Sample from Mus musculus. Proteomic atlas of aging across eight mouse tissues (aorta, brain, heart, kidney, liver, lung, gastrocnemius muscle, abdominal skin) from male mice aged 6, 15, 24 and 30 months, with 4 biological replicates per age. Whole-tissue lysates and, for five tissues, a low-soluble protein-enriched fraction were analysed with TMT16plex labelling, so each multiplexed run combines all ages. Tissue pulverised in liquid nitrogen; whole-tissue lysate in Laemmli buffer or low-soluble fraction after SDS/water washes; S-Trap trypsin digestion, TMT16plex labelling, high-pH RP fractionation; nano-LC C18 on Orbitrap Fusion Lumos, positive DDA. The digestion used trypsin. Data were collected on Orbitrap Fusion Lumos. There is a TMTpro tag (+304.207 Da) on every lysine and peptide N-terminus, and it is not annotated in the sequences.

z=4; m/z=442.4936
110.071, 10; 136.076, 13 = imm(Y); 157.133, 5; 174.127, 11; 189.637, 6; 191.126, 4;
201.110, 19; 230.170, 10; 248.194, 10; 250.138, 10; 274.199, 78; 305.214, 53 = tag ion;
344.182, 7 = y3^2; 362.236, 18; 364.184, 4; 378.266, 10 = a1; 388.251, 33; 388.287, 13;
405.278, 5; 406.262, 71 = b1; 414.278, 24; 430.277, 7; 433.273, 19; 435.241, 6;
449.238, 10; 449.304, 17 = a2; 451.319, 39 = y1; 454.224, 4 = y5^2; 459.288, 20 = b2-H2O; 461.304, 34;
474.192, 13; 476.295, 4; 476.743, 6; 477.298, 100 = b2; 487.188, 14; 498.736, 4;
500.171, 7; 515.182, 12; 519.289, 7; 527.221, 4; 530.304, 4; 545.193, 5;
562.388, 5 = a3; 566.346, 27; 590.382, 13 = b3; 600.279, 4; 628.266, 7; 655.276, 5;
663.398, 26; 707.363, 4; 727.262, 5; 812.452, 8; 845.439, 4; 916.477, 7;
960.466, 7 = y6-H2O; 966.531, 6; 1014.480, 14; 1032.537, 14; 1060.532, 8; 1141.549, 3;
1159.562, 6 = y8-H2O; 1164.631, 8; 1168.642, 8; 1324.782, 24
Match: TAIQAAGYPDK, carrying an aluminium ion in place of three protons (+23.958 Da) at an undetermined site - high, 90%